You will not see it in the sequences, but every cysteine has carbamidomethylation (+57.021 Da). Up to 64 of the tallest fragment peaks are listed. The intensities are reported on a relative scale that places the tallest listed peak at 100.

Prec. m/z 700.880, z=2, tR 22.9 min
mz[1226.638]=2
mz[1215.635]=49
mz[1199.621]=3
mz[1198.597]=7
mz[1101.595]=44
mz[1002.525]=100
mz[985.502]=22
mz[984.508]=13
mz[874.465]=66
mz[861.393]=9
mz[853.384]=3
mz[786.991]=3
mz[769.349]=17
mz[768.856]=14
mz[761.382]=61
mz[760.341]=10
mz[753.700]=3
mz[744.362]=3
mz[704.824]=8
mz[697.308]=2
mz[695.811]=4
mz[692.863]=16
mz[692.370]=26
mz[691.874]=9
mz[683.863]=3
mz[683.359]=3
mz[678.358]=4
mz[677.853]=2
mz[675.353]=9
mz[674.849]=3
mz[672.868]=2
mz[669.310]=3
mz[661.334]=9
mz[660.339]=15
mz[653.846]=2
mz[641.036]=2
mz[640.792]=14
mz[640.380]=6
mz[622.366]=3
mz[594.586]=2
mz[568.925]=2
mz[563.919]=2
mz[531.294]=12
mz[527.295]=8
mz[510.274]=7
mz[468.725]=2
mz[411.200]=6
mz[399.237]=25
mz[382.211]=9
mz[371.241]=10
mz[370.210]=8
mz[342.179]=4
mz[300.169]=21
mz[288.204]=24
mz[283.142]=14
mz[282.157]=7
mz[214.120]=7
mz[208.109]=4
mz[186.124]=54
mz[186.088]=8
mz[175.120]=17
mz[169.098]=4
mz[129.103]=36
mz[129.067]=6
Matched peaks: y1 175.120, y2 288.204, y4 531.294, y5 660.339, y6 761.382, y7 874.465, y8 1002.525, y9 1101.595, y10 1215.635, b2 186.124, b3 300.169, b4 399.237, b5 527.295, b6 640.380, b9 984.508, b11 1226.638, y6-NH3 744.362, y8-NH3 985.502, b2-NH3 169.098, b3-H2O 282.157, b3-NH3 283.142, b4-NH3 382.211, b5-NH3 510.274, b6-H2O 622.366, a4 371.241, precursor-H2O++ 691.874, precursor-NH3++ 692.370, internal-NV 214.120, internal-NVQ 342.179
First choice: GKNVQLTENEIR (prob. 99%)
Elemental formula: C58H101N19O21; Calculated mass: 1399.7419 Da; Explained intensity: 73%; Backbone bonds with an ion: 10 of 11; From protein: Serine/threonine-protein phosphatase PP1-alpha catalytic subunit (PPP1CA, P62136); Neutral mass: 1399.745 Da

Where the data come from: The sample under study is from Homo sapiens. The fragmentation method was HCD.